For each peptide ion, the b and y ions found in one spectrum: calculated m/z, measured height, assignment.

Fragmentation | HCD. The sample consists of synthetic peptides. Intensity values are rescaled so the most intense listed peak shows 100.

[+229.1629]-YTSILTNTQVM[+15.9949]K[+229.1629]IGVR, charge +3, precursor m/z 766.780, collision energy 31
• 1062.611;50 "b15^2"
• 953.553;100 "y15^2"
• 908.529;50 "b6"
• 807.481;100 "b5"
• 694.397;100 "b4"
• 393.234;50 "b1"
• 175.119;100 "y1"

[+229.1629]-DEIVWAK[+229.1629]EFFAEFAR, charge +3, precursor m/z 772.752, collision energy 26
• 1071.569;47 "b14^2"
• 1036.051;24 "b13^2"
• 1016.484;10 "y8"
• 986.530;30 "y14^2"
• 962.516;86 "b12^2"
• 943.509;7 "b6"
• 922.009;32 "y13^2"
• 897.995;28 "b11^2"
• 887.441;28 "y7"
• 872.472;10 "b5"
• 865.467;32 "y12^2"
• 862.477;40 "b10^2"
• 815.933;41 "y11^2"
• 788.942;63 "b9^2"
• 740.373;17 "y6"
• 722.893;41 "y10^2"
• 715.408;100 "b8^2"
• 687.374;35 "y9^2"
• 686.392;58 "b4"
• 650.887;61 "b7^2"
• 593.304;12 "y5"
• 587.324;39 "b3"
• 522.267;8 "y4"
• 474.240;50 "b2"
• 393.224;88 "y3"
• 345.197;48 "b1"
• 246.156;7 "y2"
• 175.119;75 "y1"

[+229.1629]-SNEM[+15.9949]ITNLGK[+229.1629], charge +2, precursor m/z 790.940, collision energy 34
• 874.556;20 "y6"
• 820.407;10 "b5"
• 761.472;80 "y5"
• 707.323;20 "b4"
• 660.424;50 "y4"
• 560.288;70 "b3"
• 546.381;40 "y3"
• 433.297;100 "y2"
• 431.245;30 "b2"
• 376.276;40 "y1"
• 317.202;40 "b1"

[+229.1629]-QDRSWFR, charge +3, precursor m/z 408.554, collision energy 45
• 595.299;25 "y4"
• 508.267;18 "y3"
• 473.256;35 "b2"
• 433.717;2 "y6^2"
• 376.204;4 "y5^2"
• 358.698;4 "b4^2"
• 358.229;23 "b1"
• 322.187;35 "y2"
• 315.182;19 "b3^2"
• 175.119;79 "y1"
• 120.081;100 "F immonium"